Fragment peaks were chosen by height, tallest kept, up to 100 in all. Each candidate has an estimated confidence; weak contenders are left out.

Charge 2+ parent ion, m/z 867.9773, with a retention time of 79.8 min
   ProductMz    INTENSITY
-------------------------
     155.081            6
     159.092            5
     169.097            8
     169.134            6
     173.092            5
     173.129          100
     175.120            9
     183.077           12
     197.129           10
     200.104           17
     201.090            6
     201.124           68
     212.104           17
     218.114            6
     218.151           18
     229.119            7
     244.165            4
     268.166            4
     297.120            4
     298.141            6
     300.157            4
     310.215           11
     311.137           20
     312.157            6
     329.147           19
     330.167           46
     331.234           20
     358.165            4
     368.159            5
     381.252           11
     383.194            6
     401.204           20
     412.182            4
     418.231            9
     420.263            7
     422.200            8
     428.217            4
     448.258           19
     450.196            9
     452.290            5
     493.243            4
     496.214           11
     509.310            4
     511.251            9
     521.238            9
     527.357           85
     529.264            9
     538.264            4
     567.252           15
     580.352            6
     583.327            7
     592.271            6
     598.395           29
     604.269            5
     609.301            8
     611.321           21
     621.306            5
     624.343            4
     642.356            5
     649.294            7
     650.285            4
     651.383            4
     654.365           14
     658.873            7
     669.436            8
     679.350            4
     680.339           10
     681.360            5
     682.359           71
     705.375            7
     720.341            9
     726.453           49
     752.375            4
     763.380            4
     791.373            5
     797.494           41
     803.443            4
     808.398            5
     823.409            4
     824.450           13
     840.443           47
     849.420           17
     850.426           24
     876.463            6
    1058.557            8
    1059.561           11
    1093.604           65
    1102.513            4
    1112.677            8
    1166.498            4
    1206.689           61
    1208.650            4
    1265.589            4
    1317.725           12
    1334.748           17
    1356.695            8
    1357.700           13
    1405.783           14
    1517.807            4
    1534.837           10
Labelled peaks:
  173.129 a2
  527.357 y5
  201.124 b2
  1093.604 y13
  1206.689 y14
  726.453 y8
  330.167 b3
  797.494 y9
  598.395 y6
  401.204 b4
  331.234 y3
  311.137 EAQ-18 internal
  329.147 EAQ internal
  218.151 y2
  849.420 b9-18
  200.104 AQ internal
  1334.748 y15
  1405.783 y16
  183.077 EA-18 internal
  1317.725 y15-17
  381.252 APVL internal
  310.215 PVL internal
  1534.837 y17
  197.129 PV internal
  529.264 b5
  511.251 b5-18
  669.436 y7
  169.097 AP internal
  229.119 VE internal
  658.873 y15-18(2+)
  312.157 b3-18
  201.090 EA internal
  169.134 PV-28 internal
  383.194 b4-18
  173.092 EA-28 internal
  624.343 b6-18
  300.157 VEA internal
  297.120 D(-18.01)GAA internal
  268.166 APV internal
  1517.807 b17
  428.217 VEAQ internal
Best match: TVEAQLD(-18.01)GAAAGAAPVLAK
Match probability: 0.85
Competing matches: none of these, probability 0.15
Precursor error: +5.1 ppm
Share of listed intensity explained: 62%
Bonds covered: 12 of 18
Protein's organism: Bombyx mori
Measured neutral mass: 1733.940 Da
Order not shown by the fragments: T1-V2, D7-A10, P15-V16, A18-K19

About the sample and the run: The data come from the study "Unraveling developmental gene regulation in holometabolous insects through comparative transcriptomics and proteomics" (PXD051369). The biological material was derived from Bombyx mori. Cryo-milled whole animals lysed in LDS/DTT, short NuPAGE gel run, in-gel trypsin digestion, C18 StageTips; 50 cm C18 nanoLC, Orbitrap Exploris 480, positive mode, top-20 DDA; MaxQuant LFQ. Sample details: material: whole animal; time: pupa, day 3 post-pupation; stage: pupa. The protein sample was treated with trypsin for digestion. Acquisition: HCD on Orbitrap Exploris 480.